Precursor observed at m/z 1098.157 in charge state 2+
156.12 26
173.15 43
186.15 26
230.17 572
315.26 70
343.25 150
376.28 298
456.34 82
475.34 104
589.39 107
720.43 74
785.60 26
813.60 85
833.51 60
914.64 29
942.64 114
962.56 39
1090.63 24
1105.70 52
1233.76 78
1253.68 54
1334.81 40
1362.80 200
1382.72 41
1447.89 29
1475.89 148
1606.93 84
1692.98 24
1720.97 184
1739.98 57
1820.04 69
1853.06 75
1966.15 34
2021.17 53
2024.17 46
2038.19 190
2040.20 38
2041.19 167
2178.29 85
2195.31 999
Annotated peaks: 376.28 = y1 | 475.34 = y2 | 589.39 = y3 | 720.43 = y4 | 833.51 = y5 | 962.56 = y6 | 1253.68 = y8 | 1382.72 = y9 | 1739.98 = y10 | 1853.06 = y11 | 343.25 = b1 | 456.34 = b2 | 813.60 = b3 | 942.64 = b4 | 1105.70 = b5 | 1233.76 = b6 | 1362.80 = b7 | 1475.89 = b8 | 1606.93 = b9 | 1720.97 = b10 | 1820.04 = b11 | 315.26 = a1 | 785.60 = a3 | 914.64 = a4 | 1334.81 = a7 | 1447.89 = a8 | 1692.98 = a10 | 2195.31 = parent | 230.17 = tag ion
Peptide candidates:
#1 (tmt)-LLK(tmt)EYQELMNVK(tmt) | near certain, 99%
Modified residues: a TMT 6/10/11-plex tag on the N-terminus, a TMT 6/10/11-plex tag on K3 and a TMT 6/10/11-plex tag on K12; Monoisotopic mass: 2194.3004 Da; Bond coverage: 11 of 11; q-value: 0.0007; Neutral mass: 2194.299 Da; Residues the ladder does not order: none

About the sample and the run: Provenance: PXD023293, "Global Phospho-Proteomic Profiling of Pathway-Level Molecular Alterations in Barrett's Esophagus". Organism of origin: Homo sapiens. The sample: material: esophageal biopsy; multiplexed: Barrett's esophagus, paired adjacent normal and non-Barrett's control biopsies. Digestion protease: trypsin. Measured on Q Exactive HF-X. The peak lists were processed by MaxQuant, which moves fragments of known charge to their 1+ m/z.